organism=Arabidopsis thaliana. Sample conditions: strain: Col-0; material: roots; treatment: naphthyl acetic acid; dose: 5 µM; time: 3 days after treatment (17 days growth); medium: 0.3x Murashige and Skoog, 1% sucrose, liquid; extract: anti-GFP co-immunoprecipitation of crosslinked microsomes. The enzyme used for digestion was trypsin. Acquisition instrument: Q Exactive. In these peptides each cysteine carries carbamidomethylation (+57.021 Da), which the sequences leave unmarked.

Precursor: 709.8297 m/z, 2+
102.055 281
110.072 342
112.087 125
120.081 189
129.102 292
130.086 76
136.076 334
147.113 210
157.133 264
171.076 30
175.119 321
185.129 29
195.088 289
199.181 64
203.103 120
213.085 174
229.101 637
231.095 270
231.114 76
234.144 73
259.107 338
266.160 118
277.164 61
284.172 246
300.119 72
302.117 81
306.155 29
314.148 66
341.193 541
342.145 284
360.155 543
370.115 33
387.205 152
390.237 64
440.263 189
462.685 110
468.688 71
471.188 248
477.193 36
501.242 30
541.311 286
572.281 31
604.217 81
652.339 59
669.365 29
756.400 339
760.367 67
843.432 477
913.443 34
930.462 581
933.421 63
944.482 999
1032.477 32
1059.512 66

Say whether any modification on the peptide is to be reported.
Yes, it has cyclisation to pyroglutamate on the N-terminus.

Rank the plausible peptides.
[Gln->pyro-Glu]-QFTESSSQTVGHK - confident

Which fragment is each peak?
102.055 (imm(E)), 110.072 (imm(H)), 120.081 (imm(F)), 129.102 (y1-18), 130.086 (y1-17), 147.113 (y1), 195.088 (int. GH), 231.114 (a2), 259.107 (b2), 266.160 (y2-18), 284.172 (y2), 341.193 (y3), 342.145 (b3-18), 360.155 (b3), 440.263 (y4), 471.188 (b4-18), 541.311 (y5), 652.339 (y6-17), 669.365 (y6), 756.400 (y7), 843.432 (y8), 913.443 (y9-17), 930.462 (y9), 1059.512 (y10)

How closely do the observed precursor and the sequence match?
Referenced to the computed m/z of 709.8310, the error is -1.8 ppm.

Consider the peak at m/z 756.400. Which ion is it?
m/z 756.400 is assigned as y7, that is, the last 7 residues (SQTVGHK), charge 1+.

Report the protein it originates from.
Non-specific lipid transfer protein GPI-anchored 22 (LTPG22, Q9M2G1), residues 135 to 147 (other genes whose proteins hold it: 1).